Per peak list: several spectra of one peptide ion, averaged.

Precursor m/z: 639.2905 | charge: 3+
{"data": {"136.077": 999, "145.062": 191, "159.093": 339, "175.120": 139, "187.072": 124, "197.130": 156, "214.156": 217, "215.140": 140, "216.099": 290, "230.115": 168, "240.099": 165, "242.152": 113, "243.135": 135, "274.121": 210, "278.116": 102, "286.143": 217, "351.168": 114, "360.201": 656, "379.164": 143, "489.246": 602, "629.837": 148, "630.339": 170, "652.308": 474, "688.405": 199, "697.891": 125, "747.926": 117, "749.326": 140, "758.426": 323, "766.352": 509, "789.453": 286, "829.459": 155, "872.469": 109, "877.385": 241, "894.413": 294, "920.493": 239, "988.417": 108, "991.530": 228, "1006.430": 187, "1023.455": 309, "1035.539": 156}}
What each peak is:
360.201: y3
489.246: y4
652.308: y5
766.352: y6
894.413: y7
1023.455: y8
145.062: b2
216.099: b3
379.164: b4
749.326: y6-NH3
877.385: y7-NH3
1006.430: y8-NH3
351.168: a4
187.072: internal-EG
215.140: internal-IE-CO
243.135: internal-IE
274.121: internal-SW
278.116: internal-NY
136.077: imm. Y
159.093: imm. W
Matches:
#1 SGAYQSWIEQNYEGRQ (prob. 99%)
Molecular formula: C83H118N24O29; Calculated monoisotopic mass: 1914.8497 Da; Share of listed intensity explained: 64%; Bonds covered: 9 of 15

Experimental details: Taxonomy: Escherichia coli. Fragmentation used: HCD.